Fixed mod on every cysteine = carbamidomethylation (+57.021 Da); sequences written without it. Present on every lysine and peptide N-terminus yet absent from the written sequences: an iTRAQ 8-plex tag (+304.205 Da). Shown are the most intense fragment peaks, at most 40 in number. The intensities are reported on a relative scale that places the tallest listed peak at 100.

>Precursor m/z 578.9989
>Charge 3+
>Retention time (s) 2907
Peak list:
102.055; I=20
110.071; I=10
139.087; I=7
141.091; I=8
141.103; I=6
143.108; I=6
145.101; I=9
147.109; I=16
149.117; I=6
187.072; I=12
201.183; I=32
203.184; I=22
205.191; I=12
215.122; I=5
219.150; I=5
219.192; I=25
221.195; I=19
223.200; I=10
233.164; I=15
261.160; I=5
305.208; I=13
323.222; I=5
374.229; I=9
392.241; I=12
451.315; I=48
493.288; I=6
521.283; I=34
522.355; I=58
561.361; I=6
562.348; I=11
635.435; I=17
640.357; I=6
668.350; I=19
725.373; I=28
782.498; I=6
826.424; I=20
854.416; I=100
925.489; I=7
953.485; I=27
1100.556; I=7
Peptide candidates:
  SEFGEVFLAK, probability 99%
Molecular formula: C67[13C]14H127N17[15N]2O22
Mass error: -3.7 ppm
Matched intensity: 67%
Bonds covered: 9 of 9
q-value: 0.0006
Observed mass: 1733.975 Da
Ions assigned: 102.055 = imm E, 187.072 = internal GE, 233.164 = internal FL-CO, 261.160 = internal FL, 305.208 = cleaved tag, 392.241 = b1, 451.315 = y1, 493.288 = a2, 521.283 = b2, 522.355 = y2, 635.435 = y3, 640.357 = a3, 668.350 = b3, 725.373 = b4, 782.498 = y4, 826.424 = a5, 854.416 = b5, 925.489 = a6, 953.485 = b6, 1100.556 = b7

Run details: The analysed material came from Capra hircus. The sample: strain: Anhui white goat; material: ovary; itraq mix: prepubertal and pubertal ovaries. Cleavage enzyme: trypsin. Mass spectrometer used: Q Exactive HF.